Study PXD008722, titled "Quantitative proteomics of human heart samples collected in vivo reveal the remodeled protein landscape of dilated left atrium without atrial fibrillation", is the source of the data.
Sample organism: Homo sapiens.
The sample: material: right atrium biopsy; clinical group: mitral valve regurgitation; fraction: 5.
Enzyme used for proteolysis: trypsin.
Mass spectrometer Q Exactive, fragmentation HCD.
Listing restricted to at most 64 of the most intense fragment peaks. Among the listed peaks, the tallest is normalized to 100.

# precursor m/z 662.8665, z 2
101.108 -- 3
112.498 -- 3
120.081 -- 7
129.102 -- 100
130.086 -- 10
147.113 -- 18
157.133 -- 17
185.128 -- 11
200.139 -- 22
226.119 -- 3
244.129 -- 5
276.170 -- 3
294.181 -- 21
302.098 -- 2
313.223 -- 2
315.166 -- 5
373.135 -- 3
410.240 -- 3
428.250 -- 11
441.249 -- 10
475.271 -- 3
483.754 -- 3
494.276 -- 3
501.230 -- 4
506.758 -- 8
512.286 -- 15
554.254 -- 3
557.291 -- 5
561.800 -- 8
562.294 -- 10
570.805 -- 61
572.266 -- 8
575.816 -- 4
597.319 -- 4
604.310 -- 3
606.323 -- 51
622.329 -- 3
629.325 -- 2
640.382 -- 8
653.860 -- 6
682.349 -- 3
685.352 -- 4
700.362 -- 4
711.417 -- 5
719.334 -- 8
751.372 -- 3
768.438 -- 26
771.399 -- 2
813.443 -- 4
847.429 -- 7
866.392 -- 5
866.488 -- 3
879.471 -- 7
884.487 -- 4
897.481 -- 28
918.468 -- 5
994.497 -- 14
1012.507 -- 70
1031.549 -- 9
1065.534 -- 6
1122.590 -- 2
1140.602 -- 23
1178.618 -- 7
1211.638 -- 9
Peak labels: 147.113 y1; 294.181 y2; 441.249 y3; 512.286 y4; 640.382 y5; 711.417 y6; 768.438 y7; 897.481 y8; 1012.507 y9; 506.758 y9(2+); 1140.602 y10; 570.805 y10(2+); 1211.638 y11; 606.323 y11(2+); 185.128 b2; 313.223 b3; 428.250 b4; 557.291 b5; 685.352 b7; 813.443 b8; 884.487 b9; 1031.549 b10; 1178.618 b11; 129.102 y1-18; 130.086 y1-17; 276.170 y2-18; 494.276 y4-18; 879.471 y8-18; 994.497 y9-18; 1122.590 y10-18; 561.800 y10-18(2+); 562.294 y10-17(2+); 597.319 y11-18(2+); 410.240 b4-18; 157.133 a2; 653.860 parent-18(2+); 200.139 AK internal; 244.129 KD internal; 302.098 DEG internal; 315.166 AKD internal; 373.135 DEGA internal; 101.108 immonium K; 120.081 immonium F
ID: IAKDEGAKAFFK
Reliability: confident, 99%
Modifications: none | Elemental formula: C62H97N15O17 | Theoretical neutral mass: 1323.7187 Da | Precursor error: -0.2 ppm | Share of listed intensity explained: 88% | Cleavages seen: 11 of 11 | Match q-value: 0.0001 | Protein match: ADP/ATP translocase 1 (SLC25A4, P12235) | Taxon: Homo sapiens | Stretches of unproven order: none